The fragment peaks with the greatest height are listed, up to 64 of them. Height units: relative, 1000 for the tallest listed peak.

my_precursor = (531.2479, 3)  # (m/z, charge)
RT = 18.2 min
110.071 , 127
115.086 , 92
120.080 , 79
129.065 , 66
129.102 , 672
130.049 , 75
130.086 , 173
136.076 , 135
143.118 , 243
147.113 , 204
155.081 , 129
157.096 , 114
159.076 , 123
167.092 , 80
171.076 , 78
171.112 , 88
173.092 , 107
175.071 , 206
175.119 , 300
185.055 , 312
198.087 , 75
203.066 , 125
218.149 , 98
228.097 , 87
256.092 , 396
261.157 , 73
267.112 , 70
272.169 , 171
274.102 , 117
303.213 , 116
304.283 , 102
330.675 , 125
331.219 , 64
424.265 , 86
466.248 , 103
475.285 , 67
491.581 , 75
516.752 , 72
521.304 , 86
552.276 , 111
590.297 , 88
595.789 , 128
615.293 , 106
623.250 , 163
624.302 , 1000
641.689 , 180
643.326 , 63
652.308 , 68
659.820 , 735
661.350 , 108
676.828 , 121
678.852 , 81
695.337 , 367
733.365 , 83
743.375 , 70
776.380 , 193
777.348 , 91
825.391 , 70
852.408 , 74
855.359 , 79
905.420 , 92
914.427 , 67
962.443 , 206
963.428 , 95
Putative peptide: DSAAGSATGVDEAERR (prob. 99%)
Elemental formula: C61H102N22O28
Error: -1.0 ppm
Explained intensity: 55%
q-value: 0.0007
From protein: Transmembrane protein (TGGT1_311230, S7UU25)
Peak annotations:
AG internal 129.065
GV-CO internal 129.102
AT-H2O internal 155.081
GV internal 157.096
SA internal 159.076
AT internal 173.092
a2 175.071
y1 175.119
b2-H2O 185.055
b2 203.066
b3-H2O 256.092
b3 274.102
y5++ 330.675
y2 331.219
y9++ 516.752
y10++ 552.276
y11++ 595.789
y12-H2O++ 615.293
y12++ 624.302
y13++ 659.820
y14++ 695.337
y8-NH3 914.427

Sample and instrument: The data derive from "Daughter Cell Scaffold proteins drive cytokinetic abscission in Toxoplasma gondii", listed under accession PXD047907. The sample material stems from Toxoplasma gondii GT1. Sample details: material: tachyzoites. Proteins were digested with trypsin. Which instrument? Q Exactive.